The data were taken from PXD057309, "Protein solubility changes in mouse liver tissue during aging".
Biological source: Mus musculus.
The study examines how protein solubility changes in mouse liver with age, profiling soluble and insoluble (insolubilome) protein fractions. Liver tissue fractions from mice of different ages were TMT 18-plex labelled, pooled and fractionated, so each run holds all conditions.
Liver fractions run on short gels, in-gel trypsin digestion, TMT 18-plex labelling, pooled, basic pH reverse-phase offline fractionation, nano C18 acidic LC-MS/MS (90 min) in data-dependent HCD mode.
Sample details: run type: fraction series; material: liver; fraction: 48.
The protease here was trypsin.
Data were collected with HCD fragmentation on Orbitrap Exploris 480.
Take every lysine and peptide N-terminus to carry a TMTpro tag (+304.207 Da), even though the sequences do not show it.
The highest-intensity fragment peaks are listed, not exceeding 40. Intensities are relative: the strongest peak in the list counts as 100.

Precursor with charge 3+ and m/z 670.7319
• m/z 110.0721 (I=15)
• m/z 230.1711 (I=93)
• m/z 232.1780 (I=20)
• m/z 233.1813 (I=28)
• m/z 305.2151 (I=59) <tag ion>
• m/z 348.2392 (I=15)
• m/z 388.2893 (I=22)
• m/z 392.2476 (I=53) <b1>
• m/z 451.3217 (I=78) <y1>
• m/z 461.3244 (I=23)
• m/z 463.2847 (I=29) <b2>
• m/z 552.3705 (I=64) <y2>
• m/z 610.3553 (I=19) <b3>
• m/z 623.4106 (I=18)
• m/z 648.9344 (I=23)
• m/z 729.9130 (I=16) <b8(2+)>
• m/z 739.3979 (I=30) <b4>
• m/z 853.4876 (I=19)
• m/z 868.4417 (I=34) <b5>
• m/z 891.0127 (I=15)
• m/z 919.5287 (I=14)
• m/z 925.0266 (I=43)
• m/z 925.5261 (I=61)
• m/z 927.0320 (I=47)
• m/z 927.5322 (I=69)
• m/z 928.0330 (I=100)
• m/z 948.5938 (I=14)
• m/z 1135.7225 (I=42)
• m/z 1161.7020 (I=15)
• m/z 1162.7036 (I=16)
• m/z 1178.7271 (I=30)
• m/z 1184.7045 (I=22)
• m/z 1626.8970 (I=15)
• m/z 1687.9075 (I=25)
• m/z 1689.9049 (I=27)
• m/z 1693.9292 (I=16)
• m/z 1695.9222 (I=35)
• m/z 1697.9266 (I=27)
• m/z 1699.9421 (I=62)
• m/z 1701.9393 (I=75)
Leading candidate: SAFEETGKTK
Confidence in the match: 0.99
Calculated monoisotopic mass: 2009.1615 Da; Precursor mass error: +6.2 ppm; Cleavages seen: 7 of 9; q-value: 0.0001; From protein: Protein canopy homolog 3 (Cnpy3, Q9DAU1); Organism: Mus musculus; Measured neutral mass: 2009.174 Da; Order not fixed by the main ion series: T6-K8